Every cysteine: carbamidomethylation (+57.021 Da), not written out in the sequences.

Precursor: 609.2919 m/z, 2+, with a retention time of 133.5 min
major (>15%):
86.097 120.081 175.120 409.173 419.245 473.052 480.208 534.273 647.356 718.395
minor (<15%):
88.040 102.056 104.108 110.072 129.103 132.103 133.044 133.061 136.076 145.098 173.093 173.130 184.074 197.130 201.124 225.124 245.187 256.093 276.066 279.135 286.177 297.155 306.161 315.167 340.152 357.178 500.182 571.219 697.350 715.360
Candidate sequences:
1. [Gln->pyro-Glu]-QLDCALDLMR (confidence 0.99)
Theoretical neutral mass: 1216.5580 Da; Error: +9.2 ppm; Backbone bonds with an ion: 8 of 9; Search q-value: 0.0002; Measured neutral mass: 1216.569 Da; Order not fixed by the main ion series: Q1-L2
Peak annotations:
- y1, 175.120
- y2, 306.161
- y3, 419.245
- y4, 534.273
- y5, 647.356
- y6, 718.395
- b2, 225.124
- b3, 340.152
- b4, 500.182
- b5, 571.219
- a2, 197.130
- int(DC), 276.066
- imm(L/I), 86.097
- imm(D), 88.040
- imm(C(cam)), 133.044

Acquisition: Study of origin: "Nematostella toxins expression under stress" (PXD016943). This one is from Nematostella vectensis. Sample conditions: material: whole polyps (3 females pooled); strain: North Carolina population; treatment: control (20 °C, normal conditions). The protease here was trypsin. The peptide ions were fragmented by HCD; the mass spectrometer was Q Exactive.